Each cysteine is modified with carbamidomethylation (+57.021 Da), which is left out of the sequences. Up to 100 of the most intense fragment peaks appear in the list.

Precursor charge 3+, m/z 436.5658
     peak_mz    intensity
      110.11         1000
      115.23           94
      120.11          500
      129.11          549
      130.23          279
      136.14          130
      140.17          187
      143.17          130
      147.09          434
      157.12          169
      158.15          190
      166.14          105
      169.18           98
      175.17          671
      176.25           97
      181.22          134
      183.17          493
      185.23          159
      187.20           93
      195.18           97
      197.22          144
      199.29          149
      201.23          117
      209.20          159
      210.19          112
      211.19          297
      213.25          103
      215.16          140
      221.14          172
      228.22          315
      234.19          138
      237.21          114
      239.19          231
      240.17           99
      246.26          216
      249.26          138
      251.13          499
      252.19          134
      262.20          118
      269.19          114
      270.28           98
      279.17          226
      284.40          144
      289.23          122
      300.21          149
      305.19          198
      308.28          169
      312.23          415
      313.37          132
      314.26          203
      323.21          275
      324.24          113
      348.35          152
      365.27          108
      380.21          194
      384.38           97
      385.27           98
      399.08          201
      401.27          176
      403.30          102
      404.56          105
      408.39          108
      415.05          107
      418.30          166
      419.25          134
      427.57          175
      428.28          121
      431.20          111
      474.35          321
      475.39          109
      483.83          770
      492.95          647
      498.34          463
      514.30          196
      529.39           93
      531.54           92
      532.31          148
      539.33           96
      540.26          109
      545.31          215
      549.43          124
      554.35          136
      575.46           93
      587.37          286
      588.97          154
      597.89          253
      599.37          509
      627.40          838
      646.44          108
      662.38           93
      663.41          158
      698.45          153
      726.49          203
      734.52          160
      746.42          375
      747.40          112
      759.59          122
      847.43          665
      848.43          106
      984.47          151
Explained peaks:
175.17 → y1
312.23 → y2
498.34 → y4
599.37 → y5
300.21 → y5^2
746.42 → y6
847.43 → y7
984.47 → y8
492.95 → y8^2
549.43 → y9^2
597.89 → y10^2
211.19 → b2
158.15 → y1-NH3
183.17 → a2
110.11 → imm H
120.11 → imm F
747.40 → y6+i
848.43 → y7+i
Possible sequences:
1. IPIHTFTGEHR (99%)
PTMs: none; Elemental formula: C59H90N18O16; Precursor error: -2.0 ppm; Cleavages seen: 9 of 10; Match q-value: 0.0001; Precursor neutral mass: 1306.676 Da

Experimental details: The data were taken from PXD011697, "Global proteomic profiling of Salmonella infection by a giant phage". Material from Salmonella phage SPN3US was analysed. Experimental condition: material: cells; medium: M9CA medium with glucose. Proteolysis: trypsin. The mass spectrometer was Orbitrap Fusion Lumos. Fragment m/z values are accurate only to about 0.5.